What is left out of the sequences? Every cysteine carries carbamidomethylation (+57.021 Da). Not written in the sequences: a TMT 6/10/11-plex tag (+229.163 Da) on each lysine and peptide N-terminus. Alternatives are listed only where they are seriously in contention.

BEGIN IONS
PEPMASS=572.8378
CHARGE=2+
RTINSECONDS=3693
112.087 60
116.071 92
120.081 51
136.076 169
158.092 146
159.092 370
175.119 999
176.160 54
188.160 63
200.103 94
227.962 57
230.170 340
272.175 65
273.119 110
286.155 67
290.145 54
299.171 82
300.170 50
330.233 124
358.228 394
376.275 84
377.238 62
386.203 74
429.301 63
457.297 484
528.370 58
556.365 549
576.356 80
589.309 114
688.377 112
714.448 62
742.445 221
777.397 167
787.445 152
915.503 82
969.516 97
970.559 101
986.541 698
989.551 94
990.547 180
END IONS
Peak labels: 112.087: immonium R-NH3 | 158.092: y1-NH3 | 159.092: immonium W | 175.119: y1 | 230.170: tag ion | 272.175: internal WL-CO | 273.119: y2-NH3 | 286.155: y4-H2O(2+) | 290.145: y2 | 300.170: internal WL | 330.233: a1 | 358.228: b1 | 386.203: y3-NH3 | 429.301: a2 | 457.297: b2 | 528.370: a3 | 556.365: b3 | 589.309: y4 | 688.377: y5 | 714.448: a4 | 742.445: b4 | 787.445: y6 | 970.559: b6
Candidate peptides:
* QVVWLDR: confident, 99%
Modified residues: only the fixed ones | Elemental formula: C50[13C]4H86N13[15N]O13 | Theoretical neutral mass: 1143.6603 Da | Mass error: +0.6 ppm | Share of listed intensity explained: 68% | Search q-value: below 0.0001 | From protein: EG:8D8.1 protein (fs(1)N, O76904) | Protein positions: 1126-1132 | Neutral mass: 1143.661 Da | Order not fixed by the main ion series: none

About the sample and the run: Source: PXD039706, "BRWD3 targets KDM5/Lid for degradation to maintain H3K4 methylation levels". The sample was obtained from Drosophila melanogaster. Conditions of this sample: material: embryos; time: 18-24 h after egg laying; extract: anti-HA immunoprecipitation; mixed conditions: BRWD3-HA IP and Oregon-R control IP, 3 replicates each. Protease used: trypsin. Instrument used: Orbitrap Fusion. Fragmentation used: HCD.